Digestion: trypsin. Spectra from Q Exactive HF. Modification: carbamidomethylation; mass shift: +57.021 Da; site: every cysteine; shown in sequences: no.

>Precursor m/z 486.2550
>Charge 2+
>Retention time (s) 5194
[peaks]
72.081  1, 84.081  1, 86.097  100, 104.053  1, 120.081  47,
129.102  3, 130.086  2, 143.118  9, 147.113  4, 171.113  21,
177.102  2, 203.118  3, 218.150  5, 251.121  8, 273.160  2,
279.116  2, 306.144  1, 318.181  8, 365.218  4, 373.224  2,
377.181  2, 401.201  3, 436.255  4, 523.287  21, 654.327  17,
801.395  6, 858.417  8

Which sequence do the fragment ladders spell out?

Since the precursor at m/z 486.2550 has charge 2+, its neutral mass is 970.495 Da.

y-ion ladder, read starting at the C-terminus, from H2O plus a proton (19.018):
y1 147.113: +128.095 = K
y2 218.150: +71.037 = A
y3 365.218: +147.068 = F
y4 436.255: +71.037 = A
y5 523.287: +87.032 = S
y6 654.327: +131.040 = M
y7 801.395: +147.068 = F
y8 858.417: +57.022 = G
The last y ion falls 113.09 short of MH+, which corresponds to L/I

Start at 1.007 (a proton) and follow the b series from the N-terminus:
b2 171.113: +170.106 = possibly A + V, or G + L/I (order not shown)
b3 318.181: +147.068 = F

matched_peptide = LGFMSAFAK; calculated_mass = 970.495 Da. Caveat: nothing in these steps tells L from I.

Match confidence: very high
Fragment matches: y1 147.113, y2 218.150, y3 365.218, y4 436.255, y5 523.287, y6 654.327, y7 801.395, y7^2 401.201, y8 858.417, b2 171.113, b3 318.181, y1-H2O 129.102, y1-NH3 130.086, a2 143.118, int FM-CO 251.121, int FM 279.116, int SAF 306.144, int SAFA 377.181, immonium K-NH3 84.081, immonium L/I 86.097, immonium M 104.053, immonium F 120.081